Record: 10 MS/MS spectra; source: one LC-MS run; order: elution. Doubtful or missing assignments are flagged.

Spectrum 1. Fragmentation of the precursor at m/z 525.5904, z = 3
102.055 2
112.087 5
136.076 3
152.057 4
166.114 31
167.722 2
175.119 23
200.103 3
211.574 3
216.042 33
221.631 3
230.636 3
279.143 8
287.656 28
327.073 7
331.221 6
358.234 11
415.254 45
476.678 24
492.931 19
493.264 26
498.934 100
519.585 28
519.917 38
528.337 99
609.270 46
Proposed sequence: (+229.16)-QGIY(+79.97)TENERR
How sure: 90%
Next best: (+229.16)-QGIYT(+79.97)ENERR (confidence 10%)
Positional isomers that this scan does not fully resolve.
Interpreted peaks (top candidate): {"175.119": "y1+", "331.221": "y2+", "166.114": "y2++", "230.636": "y3++", "287.656": "y4++", "609.270": "y9++", "358.234": "b1+", "415.254": "b2+", "528.337": "b3+", "221.631": "y3-H2O++", "279.143": "y4-NH3++", "492.931": "precursor-H3PO4+++", "519.585": "precursor-H2O+++", "519.917": "precursor-NH3+++", "102.055": "Imm-E", "112.087": "Imm-R-NH3", "136.076": "Imm-Y", "216.042": "Imm-Y(ph)", "493.264": "precursor-H3PO4+++ 13C"}

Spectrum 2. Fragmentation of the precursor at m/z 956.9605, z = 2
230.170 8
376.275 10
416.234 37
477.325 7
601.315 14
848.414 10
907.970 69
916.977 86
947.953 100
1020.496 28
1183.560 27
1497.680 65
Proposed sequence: (+229.16)-ADGGAEYATY(+79.97)QTK(+229.16)
How sure: 98%
Interpreted peaks: {"376.275": "y1+", "477.325": "y2+", "848.414": "y4+", "1020.496": "y6+", "1183.560": "y7+", "1497.680": "y11+", "416.234": "b2+", "601.315": "b5+", "907.970": "precursor-H3PO4++", "947.953": "precursor-H2O++", "230.170": "cleaved tag"}

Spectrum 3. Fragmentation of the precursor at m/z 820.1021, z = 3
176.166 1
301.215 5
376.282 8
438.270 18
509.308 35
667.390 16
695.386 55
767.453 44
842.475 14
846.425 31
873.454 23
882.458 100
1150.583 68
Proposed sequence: (+229.16)-AHAWPSPY(+79.97)K(+229.16)DYEVK(+229.16)
How sure: 85%
Interpreted peaks: {"376.282": "y1+", "767.453": "y4+", "882.458": "y10++", "438.270": "b2+", "509.308": "b3+", "695.386": "b4+", "846.425": "b10++", "873.454": "y10-H2O++", "667.390": "a4+"}

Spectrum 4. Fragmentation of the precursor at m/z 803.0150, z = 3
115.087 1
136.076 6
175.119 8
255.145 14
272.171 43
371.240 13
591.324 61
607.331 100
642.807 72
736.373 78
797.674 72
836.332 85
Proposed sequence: (+229.16)-YVDEYRNDY(+79.97)C(+57.02)EGYVPR
How sure: 90%
Interpreted peaks: {"175.119": "y1+", "272.171": "y2+", "371.240": "y3+", "591.324": "y5+", "836.332": "y12++", "607.331": "b3+", "736.373": "b4+", "642.807": "b8++", "255.145": "y2-NH3+", "136.076": "Imm-Y"}

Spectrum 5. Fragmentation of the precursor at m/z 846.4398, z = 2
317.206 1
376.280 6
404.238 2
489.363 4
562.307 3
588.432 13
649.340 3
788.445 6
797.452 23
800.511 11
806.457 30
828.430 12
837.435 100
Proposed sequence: (+229.16)-SSGTSY(+79.97)PDVLK(+229.16)
How sure: 90%
Next best: (+229.16)-SSGTS(+79.97)YPDVLK(+229.16) (confidence 5%)
Positional isomers that this scan does not fully resolve.
Interpreted peaks (top candidate): {"376.280": "y1+", "489.363": "y2+", "588.432": "y3+", "800.511": "y5+", "317.206": "b1+", "404.238": "b2+", "562.307": "b4+", "649.340": "b5+", "797.452": "precursor-H3PO4++", "837.435": "precursor-H2O++"}

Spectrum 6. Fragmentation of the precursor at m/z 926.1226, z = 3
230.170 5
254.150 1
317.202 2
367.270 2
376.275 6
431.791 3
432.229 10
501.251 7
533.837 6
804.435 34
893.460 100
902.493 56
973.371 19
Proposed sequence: (+229.16)-SDS(+79.97)ASSEPVGIY(+79.97)QGFEK(+229.16)K(+229.16)
How sure: 75%
Next best: (+229.16)-SDSAS(+79.97)SEPVGIY(+79.97)QGFEK(+229.16)K(+229.16) (confidence 15%); (+229.16)-SDSASS(+79.97)EPVGIY(+79.97)QGFEK(+229.16)K(+229.16) (confidence 5%)
Positional isomers that this scan does not fully resolve.
Interpreted peaks (top candidate): {"376.275": "y1+", "367.270": "y2++", "431.791": "y3++", "533.837": "y5++", "804.435": "y9++", "902.493": "y11++", "317.202": "b1+", "432.229": "b2+", "973.371": "b7+", "501.251": "b3-H3PO4+", "893.460": "precursor-H3PO4+++", "254.150": "internal-PVG", "230.170": "cleaved tag"}

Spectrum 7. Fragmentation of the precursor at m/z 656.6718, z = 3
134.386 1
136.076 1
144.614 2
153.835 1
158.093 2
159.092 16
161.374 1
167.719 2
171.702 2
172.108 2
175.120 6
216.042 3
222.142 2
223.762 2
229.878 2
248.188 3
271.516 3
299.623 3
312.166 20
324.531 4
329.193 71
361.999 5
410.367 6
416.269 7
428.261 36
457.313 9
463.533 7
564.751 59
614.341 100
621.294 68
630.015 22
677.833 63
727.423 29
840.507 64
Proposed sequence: (+229.16)-ARPSEY(+79.97)DLLWVPGR
How sure: 98%
Interpreted peaks: {"175.120": "y1+", "329.193": "y3+", "428.261": "y4+", "614.341": "y5+", "727.423": "y6+", "840.507": "y7+", "457.313": "b2+", "564.751": "b7++", "621.294": "b8++", "677.833": "b9++", "158.093": "y1-NH3+", "312.166": "y3-NH3+", "136.076": "Imm-Y", "159.092": "Imm-W", "216.042": "Imm-Y(ph)"}

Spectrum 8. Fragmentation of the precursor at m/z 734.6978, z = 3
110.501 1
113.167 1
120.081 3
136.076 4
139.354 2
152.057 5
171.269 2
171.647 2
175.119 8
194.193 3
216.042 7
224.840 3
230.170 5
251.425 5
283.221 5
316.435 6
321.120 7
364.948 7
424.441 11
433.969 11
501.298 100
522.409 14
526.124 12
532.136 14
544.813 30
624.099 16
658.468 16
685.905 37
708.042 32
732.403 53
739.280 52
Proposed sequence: (+229.16)-K(+229.16)APMDSLFDYGTY(+79.97)R
How sure: 65%
Next best: (+229.16)-K(+229.16)APMDSLFDY(+79.97)GTYR (confidence 25%)
Positional isomers that this scan does not fully resolve.
Interpreted peaks (top candidate): {"175.119": "y1+", "739.280": "y5+", "658.468": "b2+", "501.298": "b5++", "544.813": "b6++", "732.403": "b9++", "120.081": "Imm-F", "136.076": "Imm-Y", "216.042": "Imm-Y(ph)", "230.170": "cleaved tag"}

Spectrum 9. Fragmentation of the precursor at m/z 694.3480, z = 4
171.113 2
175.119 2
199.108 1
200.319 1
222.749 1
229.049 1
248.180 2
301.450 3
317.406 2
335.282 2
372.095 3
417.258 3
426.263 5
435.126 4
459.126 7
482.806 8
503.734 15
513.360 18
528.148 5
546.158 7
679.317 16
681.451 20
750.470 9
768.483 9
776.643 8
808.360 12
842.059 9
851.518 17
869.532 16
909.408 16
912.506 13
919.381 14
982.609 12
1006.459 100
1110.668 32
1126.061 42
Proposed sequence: (+229.16)-VLAPASTLQSSY(+79.97)QIPTENSMTAR
How sure: 80%
Next best: (+229.16)-VLAPASTLQSS(+79.97)YQIPTENSMTAR (confidence 10%); (+229.16)-VLAPASTLQS(+79.97)SYQIPTENSMTAR (confidence 5%)
Positional isomers that this scan does not fully resolve.
Interpreted peaks (top candidate): {"175.119": "y1+", "679.317": "y6+", "808.360": "y7+", "909.408": "y8+", "1006.459": "y9+", "503.734": "y9++", "513.360": "b3+", "681.451": "b5+", "768.483": "b6+", "869.532": "b7+", "982.609": "b8+", "1110.668": "b9+", "750.470": "b6-H2O+", "851.518": "b7-H2O+", "171.113": "internal-PT-CO", "199.108": "internal-PT", "372.095": "internal-Y(+79.97)Q", "459.126": "internal-SY(+79.97)Q", "546.158": "internal-QSSY(+79.97)"}

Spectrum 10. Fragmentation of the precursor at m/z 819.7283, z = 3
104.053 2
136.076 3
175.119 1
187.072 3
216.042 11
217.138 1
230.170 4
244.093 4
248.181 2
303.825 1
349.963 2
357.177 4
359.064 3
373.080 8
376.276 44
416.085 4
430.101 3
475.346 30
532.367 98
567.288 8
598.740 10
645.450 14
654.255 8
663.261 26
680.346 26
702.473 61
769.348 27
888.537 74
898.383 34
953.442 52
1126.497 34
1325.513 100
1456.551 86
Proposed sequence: (+229.16)-TGYESGEY(+79.97)EMLGEGLGVK(+229.16)
How sure: 99%
Interpreted peaks: {"376.276": "y1+", "475.346": "y2+", "532.367": "y3+", "645.450": "y4+", "702.473": "y5+", "888.537": "y7+", "680.346": "b4+", "953.442": "b7+", "1325.513": "b9+", "1456.551": "b10+", "187.072": "internal-GE", "244.093": "internal-GEG", "357.177": "internal-LGEG", "373.080": "internal-EY(+79.97)", "430.101": "internal-GEY(+79.97)", "104.053": "Imm-M", "136.076": "Imm-Y", "216.042": "Imm-Y(ph)", "230.170": "cleaved tag"}

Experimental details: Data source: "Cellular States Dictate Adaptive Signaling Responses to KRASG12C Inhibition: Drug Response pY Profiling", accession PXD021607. This sample is of Homo sapiens origin. Experimental condition: material: KRAS G12C lung cancer cell lines; genotype: KRAS G12C; extract: phosphotyrosine peptide enrichment (anti-pY-1000 and IMAC). The sample was digested using trypsin. For these measurements the instrument was Q Exactive.